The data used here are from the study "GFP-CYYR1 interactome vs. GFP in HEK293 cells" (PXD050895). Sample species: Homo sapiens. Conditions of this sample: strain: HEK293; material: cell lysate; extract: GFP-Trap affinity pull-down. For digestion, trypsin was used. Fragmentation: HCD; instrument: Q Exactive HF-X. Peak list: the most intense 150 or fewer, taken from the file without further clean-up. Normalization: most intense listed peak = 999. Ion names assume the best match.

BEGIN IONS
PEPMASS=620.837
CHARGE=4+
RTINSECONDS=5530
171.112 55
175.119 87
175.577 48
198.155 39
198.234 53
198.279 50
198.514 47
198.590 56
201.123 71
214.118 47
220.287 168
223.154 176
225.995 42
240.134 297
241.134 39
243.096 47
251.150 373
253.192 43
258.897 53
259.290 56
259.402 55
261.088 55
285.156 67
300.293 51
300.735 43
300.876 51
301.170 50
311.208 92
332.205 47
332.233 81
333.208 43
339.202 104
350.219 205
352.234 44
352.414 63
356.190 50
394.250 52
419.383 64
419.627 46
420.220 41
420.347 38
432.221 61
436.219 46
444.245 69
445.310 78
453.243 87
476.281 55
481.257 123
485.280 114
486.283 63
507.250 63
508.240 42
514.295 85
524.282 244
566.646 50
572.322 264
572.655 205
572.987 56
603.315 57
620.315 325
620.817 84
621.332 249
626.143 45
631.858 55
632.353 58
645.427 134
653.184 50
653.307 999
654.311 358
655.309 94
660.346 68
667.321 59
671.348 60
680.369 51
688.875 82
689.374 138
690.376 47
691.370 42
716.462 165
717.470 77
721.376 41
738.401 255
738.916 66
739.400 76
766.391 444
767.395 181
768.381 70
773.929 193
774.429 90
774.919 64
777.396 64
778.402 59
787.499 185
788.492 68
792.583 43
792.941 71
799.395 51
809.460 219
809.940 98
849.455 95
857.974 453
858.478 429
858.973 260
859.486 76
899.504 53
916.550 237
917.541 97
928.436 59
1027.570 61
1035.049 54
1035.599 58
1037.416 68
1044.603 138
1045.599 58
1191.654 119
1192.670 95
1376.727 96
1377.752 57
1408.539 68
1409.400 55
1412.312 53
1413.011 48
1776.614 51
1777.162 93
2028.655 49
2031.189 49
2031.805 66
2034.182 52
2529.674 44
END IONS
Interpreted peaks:
653.307: b6
857.974: y17^2
766.391: b7
858.478: y17^2 13C
251.150: b2
654.311: b6 13C
240.134: int PAA
572.322: y17^3
858.973: y17^2 13C2
738.401: y14^2
524.282: int PAAVNA
916.550: y9
809.460: y16^2
572.655: y17^3 13C
350.219: b3
773.929: y15^2
787.499: y8
767.395: b7 13C
223.154: a2
716.462: y7
1044.603: y10
645.427: y6
481.257: b4
1191.654: y11
339.202: int PAAV
1376.727: y13
849.455: y17-17^2
655.309: b6 13C2
774.429: y15^2 13C
453.243: int PAAVN
514.295: y10-17^2
688.875: y13^2
332.233: y3
445.310: y4
717.470: y7 13C
201.123: int SL
285.156: int AVN
1027.570: y10-17
432.221: b8^2
1045.599: y10 13C
572.987: y17^3 13C2
631.858: y12^2
171.112: int AV
899.504: y9-17
394.250: y8^2
680.369: y13-17^2
356.190: int AAVN
214.118: int VN
332.205: b3-18
241.134: b4^2
What it could be:
#1 HLVMGDIPAAVNAFQEAASLLGKK, probability 99%
Mods: none | Chemical formula: C111H182N30O32S | Calculated mass: 2479.3257 Da | Matched intensity: 62% | Cleavages seen: 18 of 23 | Observed mass: 2479.319 Da